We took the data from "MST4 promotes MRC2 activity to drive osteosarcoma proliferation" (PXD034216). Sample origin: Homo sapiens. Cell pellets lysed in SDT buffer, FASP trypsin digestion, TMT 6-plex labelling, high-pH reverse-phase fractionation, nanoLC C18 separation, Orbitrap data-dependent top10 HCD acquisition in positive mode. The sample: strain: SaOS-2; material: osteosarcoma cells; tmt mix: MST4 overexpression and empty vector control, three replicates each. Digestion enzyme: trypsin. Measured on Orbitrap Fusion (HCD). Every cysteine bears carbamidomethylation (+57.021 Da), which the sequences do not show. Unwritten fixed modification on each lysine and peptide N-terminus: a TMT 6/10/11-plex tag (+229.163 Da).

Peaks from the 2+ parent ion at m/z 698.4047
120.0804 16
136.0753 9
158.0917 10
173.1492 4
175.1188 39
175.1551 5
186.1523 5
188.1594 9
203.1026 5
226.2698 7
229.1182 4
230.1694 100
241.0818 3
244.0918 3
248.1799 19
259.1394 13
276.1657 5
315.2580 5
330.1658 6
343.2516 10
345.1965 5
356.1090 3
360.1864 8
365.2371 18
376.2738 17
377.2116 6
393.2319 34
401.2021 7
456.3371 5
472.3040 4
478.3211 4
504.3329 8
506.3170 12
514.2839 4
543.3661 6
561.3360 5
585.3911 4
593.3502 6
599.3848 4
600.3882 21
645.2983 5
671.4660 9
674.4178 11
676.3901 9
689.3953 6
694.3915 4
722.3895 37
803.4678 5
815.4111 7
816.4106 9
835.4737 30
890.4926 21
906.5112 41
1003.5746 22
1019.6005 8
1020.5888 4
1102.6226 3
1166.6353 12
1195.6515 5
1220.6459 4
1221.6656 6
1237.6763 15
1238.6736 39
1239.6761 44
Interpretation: YISELAITTR (99%)
Mods: only the fixed ones; Calculated monoisotopic mass: 1394.7972 Da; Precursor mass error: -1.7 ppm; Matched intensity: 58%; Bonds covered: 9 of 9; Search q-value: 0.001; Source protein: Ubiquitin carboxyl-terminal hydrolase 9X (USP9X, Q93008); Location: 1968-1977; Taxon: Homo sapiens; Neutral mass: 1394.795 Da; Order taken from the database: none
Explained peaks: 230.1694 is intact tag; 906.5112 is b6; 175.1188 is y1; 722.3895 is b4; 393.2319 is b1; 835.4737 is b5; 1003.5746 is y9; 890.4926 is y8; 365.2371 is a1; 259.1394 is y2-NH3; 506.3170 is b2; 674.4178 is y6; 158.0917 is y1-NH3; 136.0753 is imm(Y); 360.1864 is y3-NH3; 1019.6005 is b7; 401.2021 is internal SELA; 377.2116 is y3; 330.1658 is internal ISE; 593.3502 is b3; 689.3953 is prec-H2O++; 276.1657 is y2; 203.1026 is internal TT; 561.3360 is y5; 803.4678 is y7; 478.3211 is a2; 694.3915 is a4; 1102.6226 is b8-H2O